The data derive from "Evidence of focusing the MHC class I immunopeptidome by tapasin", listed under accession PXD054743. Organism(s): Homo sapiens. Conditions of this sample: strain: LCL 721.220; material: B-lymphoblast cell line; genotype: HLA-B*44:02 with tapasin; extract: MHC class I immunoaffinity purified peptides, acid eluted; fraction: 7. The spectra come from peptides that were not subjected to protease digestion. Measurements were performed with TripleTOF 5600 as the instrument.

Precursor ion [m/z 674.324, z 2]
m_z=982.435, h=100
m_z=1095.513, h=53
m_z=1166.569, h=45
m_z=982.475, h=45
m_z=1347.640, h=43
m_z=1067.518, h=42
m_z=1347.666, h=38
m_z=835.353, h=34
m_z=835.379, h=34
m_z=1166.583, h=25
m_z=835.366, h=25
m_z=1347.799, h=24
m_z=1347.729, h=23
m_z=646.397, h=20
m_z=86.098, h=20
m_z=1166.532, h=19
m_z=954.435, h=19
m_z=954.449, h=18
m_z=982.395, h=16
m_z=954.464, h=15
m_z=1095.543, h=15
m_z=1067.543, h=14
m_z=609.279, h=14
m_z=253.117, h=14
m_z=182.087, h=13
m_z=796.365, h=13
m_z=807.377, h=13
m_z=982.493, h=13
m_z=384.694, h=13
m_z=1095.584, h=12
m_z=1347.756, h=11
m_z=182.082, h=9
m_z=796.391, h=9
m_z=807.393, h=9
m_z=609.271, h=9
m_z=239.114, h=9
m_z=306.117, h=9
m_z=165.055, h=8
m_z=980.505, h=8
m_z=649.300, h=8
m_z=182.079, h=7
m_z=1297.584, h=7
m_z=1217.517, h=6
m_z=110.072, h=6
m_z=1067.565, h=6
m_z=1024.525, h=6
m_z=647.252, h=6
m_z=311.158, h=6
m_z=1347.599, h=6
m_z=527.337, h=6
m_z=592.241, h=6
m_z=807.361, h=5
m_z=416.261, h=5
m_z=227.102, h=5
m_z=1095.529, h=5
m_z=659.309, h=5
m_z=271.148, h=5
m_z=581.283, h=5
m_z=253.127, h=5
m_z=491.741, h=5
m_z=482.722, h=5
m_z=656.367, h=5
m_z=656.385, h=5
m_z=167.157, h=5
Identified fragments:
182.08: y1
253.12: y2
1024.53: y8
581.28: y9^2
609.27: b5
835.37: b7
982.44: b8
1095.53: b9
1166.57: b10
306.12: b3-18
592.24: b5-17
482.72: b8-18^2
807.38: a7
954.44: a8
1067.52: a9
86.10: immonium L/I
110.07: immonium H
Leading candidate: GEHERPEFIAY (almost certain, 99%)
PTMs: none
Calculated monoisotopic mass: 1346.6255 Da
Intensity explained: 33%
Backbone bonds with an ion: 7 of 10
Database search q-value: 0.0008
Source protein: Cytochrome c oxidase subunit 6A1, mitochondrial (COX6A1, P12074)
Species: Homo sapiens
Measured neutral mass: 1346.633 Da
Stretches of unproven order: G1-E2, E4-R5, P6-E7